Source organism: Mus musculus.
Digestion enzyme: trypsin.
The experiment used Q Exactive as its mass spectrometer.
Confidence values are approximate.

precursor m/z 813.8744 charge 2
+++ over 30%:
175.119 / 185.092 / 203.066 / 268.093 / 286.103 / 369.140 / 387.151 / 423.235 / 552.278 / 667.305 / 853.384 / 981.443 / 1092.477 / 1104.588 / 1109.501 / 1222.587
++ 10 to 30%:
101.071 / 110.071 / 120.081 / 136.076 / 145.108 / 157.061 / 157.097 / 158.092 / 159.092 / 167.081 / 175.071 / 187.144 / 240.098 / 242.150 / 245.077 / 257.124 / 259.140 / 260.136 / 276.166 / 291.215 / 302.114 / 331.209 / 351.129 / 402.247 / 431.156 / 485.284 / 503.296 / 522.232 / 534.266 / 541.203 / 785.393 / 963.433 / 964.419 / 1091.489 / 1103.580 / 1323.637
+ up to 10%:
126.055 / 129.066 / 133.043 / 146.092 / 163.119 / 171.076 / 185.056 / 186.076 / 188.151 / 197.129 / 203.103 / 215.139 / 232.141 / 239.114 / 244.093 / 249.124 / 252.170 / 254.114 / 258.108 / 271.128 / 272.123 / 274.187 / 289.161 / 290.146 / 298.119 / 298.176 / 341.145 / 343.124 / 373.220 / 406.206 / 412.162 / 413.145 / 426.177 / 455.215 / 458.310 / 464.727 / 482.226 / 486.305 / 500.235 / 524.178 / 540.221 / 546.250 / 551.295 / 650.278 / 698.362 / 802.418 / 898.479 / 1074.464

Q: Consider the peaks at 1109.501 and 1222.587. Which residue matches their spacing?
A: They sit 113.086 apart, and that matches leucine or isoleucine (L/I) (residue mass 113.084).

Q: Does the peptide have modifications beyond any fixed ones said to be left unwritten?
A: None.

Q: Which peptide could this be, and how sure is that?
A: DSTTLQQWDEFTR, 99%

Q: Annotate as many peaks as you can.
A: imm(Q) at 101.071, imm(F) at 120.081, y1-17 at 158.092, imm(W) at 159.092, a2 at 175.071, y1 at 175.119, b2-18 at 185.056, internal TT-18 at 185.092, internal TL-28 at 187.144, internal TL-18 at 197.129, b2 at 203.066, internal TT at 203.103, internal TL at 215.139, internal LQ at 242.150, internal DE at 245.077, internal FT at 249.124, internal QQ at 257.124, y2-17 at 259.140, y2 at 276.166, b3-18 at 286.103, internal WD at 302.114, b4-18 at 387.151, y3-17 at 406.206, internal WDE-18 at 413.145, y3 at 423.235, internal WDE at 431.156, b5-18 at 500.235, y4-18 at 534.266, y8-18(2+) at 546.250, y4 at 552.278, y5-17 at 650.278, y5 at 667.305, y6 at 853.384, y7-18 at 963.433, y7-17 at 964.419, y7 at 981.443, y8-18 at 1091.489, y8-17 at 1092.477, y8 at 1109.501, y9 at 1222.587, y10 at 1323.637

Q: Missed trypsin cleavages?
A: None.

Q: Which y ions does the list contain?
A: y1, y2, y3, y4, y5, y6, y7, y8, y9 and y10.

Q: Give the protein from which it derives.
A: Tektin-2 (Tekt2, Q922G7), residues 211 to 223.

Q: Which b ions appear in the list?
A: b2.